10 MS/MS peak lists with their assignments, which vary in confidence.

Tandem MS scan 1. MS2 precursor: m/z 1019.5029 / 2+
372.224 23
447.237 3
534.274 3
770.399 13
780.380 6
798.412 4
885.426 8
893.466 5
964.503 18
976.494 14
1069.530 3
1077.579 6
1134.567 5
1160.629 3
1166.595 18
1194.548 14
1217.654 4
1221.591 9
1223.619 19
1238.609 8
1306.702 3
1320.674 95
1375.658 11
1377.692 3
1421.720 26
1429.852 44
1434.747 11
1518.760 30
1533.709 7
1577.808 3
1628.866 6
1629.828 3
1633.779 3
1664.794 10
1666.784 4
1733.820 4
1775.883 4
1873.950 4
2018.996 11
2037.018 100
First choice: YPSLSIHGIEGAFYEPGAK picked at isotope +2 [tentative, 45%]; else other [tentative, 55%]
Fragment assignments:
- 372.224: y_4
- 798.412: b_7
- 1221.591: y_12-NH3
- 1238.609: y_12
- 1375.658: y_13
- 1664.794: b_15
- 1775.883: y_17

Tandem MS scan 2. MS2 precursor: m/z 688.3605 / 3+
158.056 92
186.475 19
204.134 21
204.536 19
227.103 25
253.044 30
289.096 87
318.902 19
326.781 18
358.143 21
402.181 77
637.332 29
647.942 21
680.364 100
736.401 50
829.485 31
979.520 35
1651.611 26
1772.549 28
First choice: [Carbamyl]-NMIIVPEMIGSVVGVYNGK [tentative, 40%]; else other [tentative, 60%]
Fragment assignments:
- 158.056: b_1
- 204.134: y_2
- 227.103: int(PE)
- 289.096: b_2
- 358.143: int(PEM)
- 402.181: b_3
- 637.332: y_6
- 736.401: y_7
- 979.520: y_10

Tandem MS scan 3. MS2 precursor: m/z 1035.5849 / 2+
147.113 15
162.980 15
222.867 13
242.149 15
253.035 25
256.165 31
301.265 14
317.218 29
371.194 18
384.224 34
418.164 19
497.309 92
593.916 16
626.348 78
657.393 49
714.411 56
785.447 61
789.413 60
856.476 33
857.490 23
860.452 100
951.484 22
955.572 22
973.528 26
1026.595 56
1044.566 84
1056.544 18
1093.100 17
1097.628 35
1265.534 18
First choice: [Carbamyl]-LVQIEYALAAVAAGGPSVGIK [fairly confident, 90%]
Error: +1.5 ppm; Source protein: Proteasome subunit alpha type (NEMVEDRAFT_v1g165493, A7S263); Organism: Nematostella vectensis
Fragment assignments:
- 147.113: y_1
- 242.149: int(QI)
- 256.165: b_2
- 317.218: y_3
- 371.194: int(QIE)
- 384.224: b_3
- 497.309: b_4
- 626.348: b_5
- 657.393: y_7
- 714.411: y_8
- 785.447: y_9
- 789.413: b_6
- 856.476: y_10
- 860.452: b_7
- 973.528: b_8
- 1026.595: y_12
- 1044.566: b_9
- 1097.628: y_13

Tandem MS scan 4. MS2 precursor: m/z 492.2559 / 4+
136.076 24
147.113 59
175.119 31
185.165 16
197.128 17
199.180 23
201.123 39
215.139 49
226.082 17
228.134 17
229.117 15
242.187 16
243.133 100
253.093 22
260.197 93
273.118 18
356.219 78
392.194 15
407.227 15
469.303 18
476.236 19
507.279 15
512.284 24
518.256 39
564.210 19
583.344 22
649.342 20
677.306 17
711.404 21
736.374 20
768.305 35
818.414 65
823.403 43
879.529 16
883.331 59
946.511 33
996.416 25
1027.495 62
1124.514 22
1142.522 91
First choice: LELLNQLDGFSSHHDIK [confident, 99%]
Error: -0.6 ppm; Source protein: AAA+ ATPase domain-containing protein (NEMVEDRAFT_v1g244951, A7SFP4); Organism: Nematostella vectensis
Fragment assignments:
- 147.113: y_1
- 201.123: int(LD-CO)
- 215.139: a_2
- 228.134: int(LN)
- 229.117: int(LD)
- 242.187: y_2-H2O
- 243.133: b_2
- 253.093: int(HD)
- 260.197: y_2
- 356.219: b_3
- 469.303: b_4
- 512.284: y_4
- 583.344: b_5
- 649.342: y_5
- 711.404: b_6
- 736.374: y_6
- 823.403: y_7
- 1027.495: y_9
- 1124.514: y_10-H2O
- 1142.522: y_10

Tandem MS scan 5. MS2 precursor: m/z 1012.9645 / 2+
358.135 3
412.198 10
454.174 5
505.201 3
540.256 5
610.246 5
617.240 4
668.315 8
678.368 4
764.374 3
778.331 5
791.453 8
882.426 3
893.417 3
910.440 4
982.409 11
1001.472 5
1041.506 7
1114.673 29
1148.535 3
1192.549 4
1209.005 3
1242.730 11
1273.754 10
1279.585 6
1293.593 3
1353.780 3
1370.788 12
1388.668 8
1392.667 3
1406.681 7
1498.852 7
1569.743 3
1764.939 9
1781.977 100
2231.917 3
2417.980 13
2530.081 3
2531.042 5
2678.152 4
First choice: GDSPYLIMFGPDIC[Carbamidomethyl]GPGTK [fairly confident, 85%]; else other [doubtful, 15%]
Error: -11.8 ppm; Source protein: Calreticulin (NEMVEDRAFT_v1g61368, A7RK57); Organism: Nematostella vectensis
Fragment assignments:
- 1001.472: y_10
- 1148.535: y_11
- 1279.585: y_12
- 1293.593: b_12
- 1388.668: b_13-H2O
- 1392.667: y_13
- 1406.681: b_13

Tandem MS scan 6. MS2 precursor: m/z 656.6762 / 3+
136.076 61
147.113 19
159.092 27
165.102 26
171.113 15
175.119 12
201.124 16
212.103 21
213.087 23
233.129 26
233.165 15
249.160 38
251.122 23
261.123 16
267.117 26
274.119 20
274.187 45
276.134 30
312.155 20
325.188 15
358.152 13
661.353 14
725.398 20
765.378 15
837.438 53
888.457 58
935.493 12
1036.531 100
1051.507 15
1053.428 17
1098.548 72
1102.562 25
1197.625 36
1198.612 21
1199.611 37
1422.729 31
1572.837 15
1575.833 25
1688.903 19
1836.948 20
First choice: LGLDFPNLPYYIDGDKK [tentative, 55%]; else other [tentative, 45%]
Fragment assignments:
- 136.076: imm(Y)
- 147.113: y_1
- 171.113: b_2
- 1098.548: y_9
- 1422.729: y_12
- 1836.948: y_16-H2O

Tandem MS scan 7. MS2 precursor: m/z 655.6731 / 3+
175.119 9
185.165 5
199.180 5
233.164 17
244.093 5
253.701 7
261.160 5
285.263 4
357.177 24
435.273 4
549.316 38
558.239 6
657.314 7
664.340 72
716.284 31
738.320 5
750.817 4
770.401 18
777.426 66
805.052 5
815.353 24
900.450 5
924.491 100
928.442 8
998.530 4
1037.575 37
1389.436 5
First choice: [Carbamyl]-DKEGQDVLLFIDNIFR [leaning, 70%]; else other [doubtful, 30%]
Fragment assignments:
- 175.119: y_1
- 233.164: int(LF-CO)
- 244.093: int(QD)
- 261.160: int(LF)
- 435.273: y_3
- 549.316: y_4
- 664.340: y_5
- 716.284: b_6
- 777.426: y_6
- 815.353: b_7
- 924.491: y_7
- 928.442: b_8
- 1037.575: y_8

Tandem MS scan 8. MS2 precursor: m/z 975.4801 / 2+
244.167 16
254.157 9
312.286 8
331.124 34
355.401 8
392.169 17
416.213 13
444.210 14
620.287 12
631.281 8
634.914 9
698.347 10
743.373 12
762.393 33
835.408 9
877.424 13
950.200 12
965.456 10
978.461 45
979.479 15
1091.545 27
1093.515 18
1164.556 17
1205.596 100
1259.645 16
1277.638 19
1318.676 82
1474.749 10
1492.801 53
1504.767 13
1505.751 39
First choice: TDNLWLNLTDGSILC[Carbamidomethyl]GR picked at isotope +2 [fairly confident, 90%]
Source protein: Ubiquitin carboxyl-terminal hydrolase (NEMVEDRAFT_v1g78936, A7REZ3); Organism: Nematostella vectensis
Fragment assignments:
- 331.124: b_3
- 392.169: y_3
- 416.213: a_4
- 444.210: b_4
- 743.373: b_6
- 762.393: y_7
- 877.424: y_8
- 978.461: y_9
- 1091.545: y_10
- 1205.596: y_11
- 1318.676: y_12
- 1504.767: y_13

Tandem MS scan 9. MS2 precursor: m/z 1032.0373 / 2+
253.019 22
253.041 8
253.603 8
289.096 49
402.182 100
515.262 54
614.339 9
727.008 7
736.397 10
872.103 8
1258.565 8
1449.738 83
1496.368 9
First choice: [Carbamyl]-NMIIVPEMIGSVVGVYNGK [tentative, 40%]; else other [tentative, 60%]
Fragment assignments:
- 289.096: b_2
- 402.182: b_3
- 515.262: b_4
- 614.339: b_5
- 736.397: y_7
- 1449.738: y_14

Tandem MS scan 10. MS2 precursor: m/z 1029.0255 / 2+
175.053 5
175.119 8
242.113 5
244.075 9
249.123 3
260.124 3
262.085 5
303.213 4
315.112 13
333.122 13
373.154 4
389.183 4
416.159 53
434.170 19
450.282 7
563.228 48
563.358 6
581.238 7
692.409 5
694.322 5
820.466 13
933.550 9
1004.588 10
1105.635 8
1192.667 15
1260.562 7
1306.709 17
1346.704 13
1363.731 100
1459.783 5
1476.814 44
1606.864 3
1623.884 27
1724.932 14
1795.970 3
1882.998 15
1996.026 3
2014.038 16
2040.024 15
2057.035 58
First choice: [Carbamyl]-MSATFIGNSTAIQELFKR [fairly confident, 90%]
Error: -2.3 ppm
Fragment assignments:
- 175.053: b_1
- 175.119: y_1
- 242.113: int(SAT-H2O)
- 244.075: b_2-H2O
- 249.123: int(TF)
- 260.124: int(SAT)
- 262.085: b_2
- 303.213: y_2
- 315.112: b_3-H2O
- 333.122: b_3
- 416.159: b_4-H2O
- 434.170: b_4
- 450.282: y_3
- 563.228: b_5-H2O
- 581.238: b_5
- 692.409: y_5
- 694.322: b_6
- 820.466: y_6
- 933.550: y_7
- 1004.588: y_8
- 1105.635: y_9
- 1192.667: y_10
- 1306.709: y_11
- 1346.704: y_12-NH3
- 1363.731: y_12
- 1459.783: y_13-NH3
- 1476.814: y_13
- 1606.864: y_14-NH3
- 1623.884: y_14
- 1724.932: y_15
- 1795.970: y_16
- 1882.998: y_17
- 2057.035: prec

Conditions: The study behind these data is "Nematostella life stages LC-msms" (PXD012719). Species: Nematostella vectensis. The enzyme used for digestion was trypsin. Which instrument? Q Exactive. Fragment peaks have been charge-reduced to 1+ wherever their charge could be determined.